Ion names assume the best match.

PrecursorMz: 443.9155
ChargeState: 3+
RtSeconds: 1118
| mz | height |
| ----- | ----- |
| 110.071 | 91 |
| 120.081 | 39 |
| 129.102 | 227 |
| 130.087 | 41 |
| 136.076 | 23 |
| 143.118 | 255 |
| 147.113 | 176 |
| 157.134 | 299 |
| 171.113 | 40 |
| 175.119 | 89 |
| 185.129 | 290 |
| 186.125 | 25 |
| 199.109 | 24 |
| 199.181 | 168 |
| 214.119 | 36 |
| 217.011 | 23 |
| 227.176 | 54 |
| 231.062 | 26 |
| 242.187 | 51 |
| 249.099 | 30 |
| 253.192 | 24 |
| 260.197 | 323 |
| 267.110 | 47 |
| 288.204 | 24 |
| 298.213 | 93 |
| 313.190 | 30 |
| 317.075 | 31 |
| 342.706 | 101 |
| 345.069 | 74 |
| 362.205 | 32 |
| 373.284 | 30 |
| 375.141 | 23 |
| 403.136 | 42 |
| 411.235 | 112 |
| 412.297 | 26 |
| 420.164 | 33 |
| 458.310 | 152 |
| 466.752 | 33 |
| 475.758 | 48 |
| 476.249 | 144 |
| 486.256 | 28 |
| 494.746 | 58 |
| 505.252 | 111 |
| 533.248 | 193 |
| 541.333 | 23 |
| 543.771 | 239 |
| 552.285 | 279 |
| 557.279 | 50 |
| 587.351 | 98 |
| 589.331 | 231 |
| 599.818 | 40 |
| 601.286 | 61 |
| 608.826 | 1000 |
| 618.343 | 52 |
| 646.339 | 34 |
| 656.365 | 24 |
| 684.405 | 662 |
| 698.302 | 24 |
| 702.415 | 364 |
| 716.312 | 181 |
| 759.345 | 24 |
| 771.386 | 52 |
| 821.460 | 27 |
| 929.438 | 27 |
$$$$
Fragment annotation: y1 +R at 175.12, y2 +I at 288.20, y4 +GL at 458.31, y5 +E at 587.35, y6 +P at 684.41, y6^2 at 342.71, y7 +H at 821.46, y7^2 at 411.24, y8^2 +E at 475.76, y9^2 +H[Oxidation] at 552.29, y10^2 +L at 608.83, b2 +IL at 227.18, b5 +H[Oxidation]EH at 646.34, y8-H2O^2 at 466.75, y9-NH3^2 at 543.77, y10-H2O^2 at 599.82, a2 at 199.18, int. GL-CO at 143.12, int. GL at 171.11, int. EH-H2O at 249.10, int. EH at 267.11, int. H[Oxidation]EH at 420.16, int. LH[Oxidation]EH at 533.25, H immonium at 110.07
Putative peptide: ILH[Oxidation]EHPEGLIR [0.90]
Modifications: oxidation on H3; Calculated mass: 1328.7201 Da; Intensity explained: 53%; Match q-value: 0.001; Protein's organism: Methanococcus maripaludis; Measured neutral mass: 1328.725 Da; Residues whose order the peaks leave open: G8-L9

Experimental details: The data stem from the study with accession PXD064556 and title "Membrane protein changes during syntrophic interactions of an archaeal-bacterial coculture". The study's record names Nitratidesulfovibrio vulgaris str. Hildenborough and Methanococcus maripaludis S2. Conditions of this sample: treatment: monoculture; material: whole cells; medium: CCMA medium, anaerobic, 37 °C; time: stationary phase. Proteolysis was carried out with trypsin. Instrument used: Orbitrap Exploris 480. Fragmentation used: HCD.